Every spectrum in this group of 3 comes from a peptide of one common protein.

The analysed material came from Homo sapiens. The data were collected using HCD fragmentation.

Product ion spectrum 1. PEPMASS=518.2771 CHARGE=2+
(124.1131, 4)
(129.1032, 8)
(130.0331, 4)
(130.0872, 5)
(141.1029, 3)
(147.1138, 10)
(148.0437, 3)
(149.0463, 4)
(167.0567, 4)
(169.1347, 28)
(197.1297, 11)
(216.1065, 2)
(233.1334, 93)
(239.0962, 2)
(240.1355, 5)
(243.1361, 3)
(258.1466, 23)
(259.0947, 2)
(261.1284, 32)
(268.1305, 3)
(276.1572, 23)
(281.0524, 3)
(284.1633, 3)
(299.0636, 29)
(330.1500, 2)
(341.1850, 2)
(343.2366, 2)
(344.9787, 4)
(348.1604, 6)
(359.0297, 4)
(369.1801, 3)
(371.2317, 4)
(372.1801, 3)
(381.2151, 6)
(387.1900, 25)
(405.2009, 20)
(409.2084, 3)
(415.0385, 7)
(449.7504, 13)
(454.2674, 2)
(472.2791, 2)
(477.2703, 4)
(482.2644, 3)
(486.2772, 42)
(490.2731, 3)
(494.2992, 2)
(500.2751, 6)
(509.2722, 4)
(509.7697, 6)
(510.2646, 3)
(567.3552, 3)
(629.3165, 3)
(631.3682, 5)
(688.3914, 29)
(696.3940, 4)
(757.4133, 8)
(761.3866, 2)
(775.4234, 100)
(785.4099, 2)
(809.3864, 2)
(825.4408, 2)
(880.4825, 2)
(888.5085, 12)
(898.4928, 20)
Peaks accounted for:
147.1138 y1
276.1572 y2
405.2009 y3
631.3682 y5
688.3914 y6
775.4234 y7
888.5085 y8
261.1284 b2
348.1604 b3
129.1032 y1-18
130.0872 y1-17
258.1466 y2-18
387.1900 y3-18
500.2751 y4-18
757.4133 y7-18
197.1297 b2-64
284.1633 b3-64
330.1500 b3-18
341.1850 b4-64
454.2674 b5-64
567.3552 b6-64
696.3940 b7-64
825.4408 b8-64
233.1334 a2
486.2772 p-64^2
509.2722 p-18^2
243.1361 int IE
259.0947 int EE
371.2317 int LSGL
372.1801 int IEE
Top candidate: M[Oxidation]LSGLIEEK, 99%

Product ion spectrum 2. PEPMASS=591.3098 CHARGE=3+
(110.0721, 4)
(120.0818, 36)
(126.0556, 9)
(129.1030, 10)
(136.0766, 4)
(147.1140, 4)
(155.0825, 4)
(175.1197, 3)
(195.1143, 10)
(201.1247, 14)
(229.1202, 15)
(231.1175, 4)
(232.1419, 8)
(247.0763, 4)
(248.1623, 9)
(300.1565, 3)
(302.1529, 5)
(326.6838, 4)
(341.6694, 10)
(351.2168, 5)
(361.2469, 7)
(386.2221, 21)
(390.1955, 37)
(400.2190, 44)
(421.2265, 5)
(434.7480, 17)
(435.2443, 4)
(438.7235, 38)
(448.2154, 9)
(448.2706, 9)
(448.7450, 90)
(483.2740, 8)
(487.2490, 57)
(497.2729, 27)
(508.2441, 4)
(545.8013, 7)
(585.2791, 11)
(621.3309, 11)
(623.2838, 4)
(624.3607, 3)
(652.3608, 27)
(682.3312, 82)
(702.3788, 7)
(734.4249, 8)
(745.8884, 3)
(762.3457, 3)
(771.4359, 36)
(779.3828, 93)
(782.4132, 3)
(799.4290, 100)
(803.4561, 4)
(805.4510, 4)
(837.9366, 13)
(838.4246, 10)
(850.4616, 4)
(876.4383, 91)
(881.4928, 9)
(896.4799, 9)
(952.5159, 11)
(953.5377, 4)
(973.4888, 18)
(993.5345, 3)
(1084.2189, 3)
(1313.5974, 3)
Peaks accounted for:
175.1197 y1
232.1419 y2
448.2154 y4
585.2791 y5
682.3312 y6
341.6694 y6^2
779.3828 y7
390.1955 y7^2
876.4383 y8
438.7235 y8^2
973.4888 y9
487.2490 y9^2
837.9366 y15^2
195.1143 b2
351.2168 b3
448.2706 b4
652.3608 b6
326.6838 b6^2
799.4290 b7
400.2190 b7^2
896.4799 b8
448.7450 b8^2
993.5345 b9
497.2729 b9^2
545.8013 b10^2
771.4359 a7
155.0825 int PG
302.1529 int PGF
702.3788 int PRPGFF
110.0721 immonium H
120.0818 immonium F
Top candidate: PPRPGFFPPPPHSEGR, 99%

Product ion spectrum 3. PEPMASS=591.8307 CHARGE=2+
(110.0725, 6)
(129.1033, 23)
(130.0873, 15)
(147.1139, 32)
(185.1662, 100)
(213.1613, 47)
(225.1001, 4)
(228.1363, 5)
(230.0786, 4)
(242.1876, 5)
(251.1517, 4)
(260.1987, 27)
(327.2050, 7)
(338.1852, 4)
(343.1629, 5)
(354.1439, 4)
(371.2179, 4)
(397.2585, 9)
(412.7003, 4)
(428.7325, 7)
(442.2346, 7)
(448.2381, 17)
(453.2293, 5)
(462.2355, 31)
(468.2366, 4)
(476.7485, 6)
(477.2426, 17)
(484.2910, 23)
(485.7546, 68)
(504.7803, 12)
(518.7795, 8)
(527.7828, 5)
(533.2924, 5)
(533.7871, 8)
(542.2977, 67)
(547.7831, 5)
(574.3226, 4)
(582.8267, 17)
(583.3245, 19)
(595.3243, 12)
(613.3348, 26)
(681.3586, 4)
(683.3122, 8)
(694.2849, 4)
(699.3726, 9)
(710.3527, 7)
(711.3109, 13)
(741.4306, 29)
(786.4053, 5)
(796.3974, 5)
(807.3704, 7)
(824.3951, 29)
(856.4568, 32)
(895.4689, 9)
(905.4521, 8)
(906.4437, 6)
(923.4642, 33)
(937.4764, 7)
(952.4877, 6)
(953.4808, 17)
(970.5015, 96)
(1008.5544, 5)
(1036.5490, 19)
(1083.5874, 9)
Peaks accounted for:
147.1139 y1
260.1987 y2
397.2585 y3
484.2910 y4
613.3348 y5
741.4306 y6
371.2179 y6^2
856.4568 y7
428.7325 y7^2
970.5015 y8
485.7546 y8^2
1083.5874 y9
542.2977 y9^2
213.1613 b2
327.2050 b3
442.2346 b4
699.3726 b6
786.4053 b7
923.4642 b8
462.2355 b8^2
1036.5490 b9
518.7795 b9^2
129.1033 y1-18
130.0873 y1-17
242.1876 y2-18
595.3243 y5-18
952.4877 y8-18
953.4808 y8-17
476.7485 y8-18^2
477.2426 y8-17^2
533.2924 y9-18^2
533.7871 y9-17^2
681.3586 b6-18
905.4521 b8-18
906.4437 b8-17
453.2293 b8-18^2
185.1662 a2
895.4689 a8
1008.5544 a9
582.8267 p-18^2
583.3245 p-17^2
225.1001 int SH
228.1363 int LN
230.0786 int ND
251.1517 int HI
338.1852 int SHI
343.1629 int LND
354.1439 int ESH
110.0725 immonium H
Top candidate: VLNDKESHIK, 99%

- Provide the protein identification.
  Melanoma inhibitory activity protein 2 (MIA2, Q96PC5).

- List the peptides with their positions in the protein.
  MLSGLIEEK (689-697), VLNDKESHIK (864-873), PPRPGFFPPPPHSEGR (1372-1387).

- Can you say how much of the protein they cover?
  Covered: 35 of 1412 residues = 2%.